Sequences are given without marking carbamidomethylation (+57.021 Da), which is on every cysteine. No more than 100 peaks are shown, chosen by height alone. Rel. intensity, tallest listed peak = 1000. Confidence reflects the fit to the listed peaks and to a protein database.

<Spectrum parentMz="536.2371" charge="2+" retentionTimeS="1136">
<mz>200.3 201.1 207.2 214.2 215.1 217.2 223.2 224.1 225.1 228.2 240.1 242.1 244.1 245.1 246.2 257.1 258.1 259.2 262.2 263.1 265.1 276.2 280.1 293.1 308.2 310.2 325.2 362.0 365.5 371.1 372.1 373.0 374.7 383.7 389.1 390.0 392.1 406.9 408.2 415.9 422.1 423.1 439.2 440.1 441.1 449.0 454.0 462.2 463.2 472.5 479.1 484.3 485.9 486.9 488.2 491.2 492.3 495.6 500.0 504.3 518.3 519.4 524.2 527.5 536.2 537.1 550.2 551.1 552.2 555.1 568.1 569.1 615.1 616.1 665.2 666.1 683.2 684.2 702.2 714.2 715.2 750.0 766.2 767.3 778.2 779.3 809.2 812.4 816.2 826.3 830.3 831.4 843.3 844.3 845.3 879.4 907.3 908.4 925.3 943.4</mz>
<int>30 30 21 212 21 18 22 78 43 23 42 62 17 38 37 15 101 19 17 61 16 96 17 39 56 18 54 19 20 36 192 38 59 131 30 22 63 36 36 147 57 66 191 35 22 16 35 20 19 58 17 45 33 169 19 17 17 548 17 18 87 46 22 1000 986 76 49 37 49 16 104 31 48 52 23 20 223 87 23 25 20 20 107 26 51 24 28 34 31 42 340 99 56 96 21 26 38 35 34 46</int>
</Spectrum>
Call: QLM(ox)DEYEK, probability 99%
Mods: oxidation on M3; Chemical formula: C45H70N10O18S; Error: +0.6 ppm; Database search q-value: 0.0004; Protein: UTP--glucose-1-phosphate uridylyltransferase (gtaB, Q05852); Organism: Bacillus subtilis; Measured neutral mass: 1070.460 Da; Residues the ladder does not order: E7-K8
Assigned peaks: a2 (214.2), b2-H2O (224.1), b2 (242.1), y2-H2O (258.1), y2 (276.2), b3-H2O (371.1), b3-NH3 (372.1), b3-NH3 isotope (373.0), b3 (389.1), y6++ (415.9), y3 (439.2), y3 isotope (440.1), prec-H2O++ (527.5), y4 (568.1), y4 isotope (569.1), y5 (683.2), y5 isotope (684.2), b6-H2O (778.2), y6-H2O (812.4), y6 (830.3), y6 isotope (831.4), b7-H2O (907.3), y7 (943.4)

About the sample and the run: Biological source: Bacillus subtilis subsp. subtilis NCIB 3610 = ATCC 6051 = DSM 10. Sample details: strain: NCIB 3610; material: pellicle biofilm cells; time: 32 h. Cleavage enzyme: trypsin. Fragmentation: HCD. Expect fragment mass errors of up to 0.5 m/z.